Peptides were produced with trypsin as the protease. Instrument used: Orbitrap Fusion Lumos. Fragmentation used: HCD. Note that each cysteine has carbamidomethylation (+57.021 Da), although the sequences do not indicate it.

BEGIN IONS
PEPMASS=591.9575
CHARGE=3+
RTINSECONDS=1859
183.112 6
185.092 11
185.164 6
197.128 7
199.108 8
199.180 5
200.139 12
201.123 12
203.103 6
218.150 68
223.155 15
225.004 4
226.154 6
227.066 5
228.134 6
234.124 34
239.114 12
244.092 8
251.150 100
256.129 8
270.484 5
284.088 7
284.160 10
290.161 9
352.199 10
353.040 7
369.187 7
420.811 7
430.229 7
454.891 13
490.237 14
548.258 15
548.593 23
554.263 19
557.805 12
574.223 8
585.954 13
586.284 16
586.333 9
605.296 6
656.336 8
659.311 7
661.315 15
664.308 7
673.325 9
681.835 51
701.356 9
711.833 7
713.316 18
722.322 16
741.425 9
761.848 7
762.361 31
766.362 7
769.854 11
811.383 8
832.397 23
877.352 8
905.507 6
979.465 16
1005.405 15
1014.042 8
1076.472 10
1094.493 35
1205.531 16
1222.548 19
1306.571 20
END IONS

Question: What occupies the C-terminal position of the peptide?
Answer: The residue is lysine (K).

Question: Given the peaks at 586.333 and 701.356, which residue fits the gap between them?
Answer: A difference of 115.023 is observed; it matches aspartate (D), residue mass 115.027.

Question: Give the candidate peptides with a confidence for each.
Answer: IHTTVQDFMDRPDAK (0.99)

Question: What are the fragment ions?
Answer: 185.092: int(TT-H2O); 200.139: y2-H2O; 201.123: y2-NH3; 203.103: int(TT); 218.150: y2; 223.155: a2; 228.134: int(VQ); 239.114: int(HT); 244.092: int(QD); 251.150: b2; 352.199: b3; 369.187: int(DRP); 430.229: y4; 490.237: y8^2; 554.263: y14^3; 585.954: prec-H2O^3; 586.284: prec-NH3^3; 586.333: y5; 661.315: y11^2; 664.308: b11-NH3^2; 701.356: y6; 711.833: y12^2; 762.361: y13^2; 769.854: b13-H2O^2; 832.397: y7; 979.465: y8; 1094.493: y9; 1205.531: y10-NH3; 1222.548: y10